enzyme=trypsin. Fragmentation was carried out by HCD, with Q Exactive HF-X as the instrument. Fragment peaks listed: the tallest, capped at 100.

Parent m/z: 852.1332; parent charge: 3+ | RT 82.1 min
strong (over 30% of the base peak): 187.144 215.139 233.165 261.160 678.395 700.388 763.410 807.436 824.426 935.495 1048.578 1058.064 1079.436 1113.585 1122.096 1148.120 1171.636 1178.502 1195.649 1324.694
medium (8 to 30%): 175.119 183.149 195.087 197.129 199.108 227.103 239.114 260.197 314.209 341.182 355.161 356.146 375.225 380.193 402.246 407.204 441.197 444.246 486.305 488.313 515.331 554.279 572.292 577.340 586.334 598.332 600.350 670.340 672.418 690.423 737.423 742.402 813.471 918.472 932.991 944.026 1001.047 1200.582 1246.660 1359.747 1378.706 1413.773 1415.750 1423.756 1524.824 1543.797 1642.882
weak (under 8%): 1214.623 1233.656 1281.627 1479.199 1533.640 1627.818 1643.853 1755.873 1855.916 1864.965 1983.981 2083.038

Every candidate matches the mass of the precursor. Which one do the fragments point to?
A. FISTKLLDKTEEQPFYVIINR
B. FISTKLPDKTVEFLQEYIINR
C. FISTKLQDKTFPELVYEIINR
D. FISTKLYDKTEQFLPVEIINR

The answer is B.

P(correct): 99%
Peak annotations: y1+ = 175.119 | a2+ = 233.165 | b2+ = 261.160 | internal PDK = 341.182 | y3+ = 402.246 | internal DKTV = 444.246 | y4+ = 515.331 | b5+ = 577.340 | y9++ = 598.332 | internal PDKTVE = 670.340 | b6-H2O+ = 672.418 | y5+ = 678.395 | b6+ = 690.423 | y6+ = 807.436 | y7-NH3+ = 918.472 | y15++ = 932.991 | y7+ = 935.495 | y8+ = 1048.578 | y9+ = 1195.649 | y10+ = 1324.694 | b12+ = 1359.747 | y11+ = 1423.756 | y12+ = 1524.824 | y15+ = 1864.965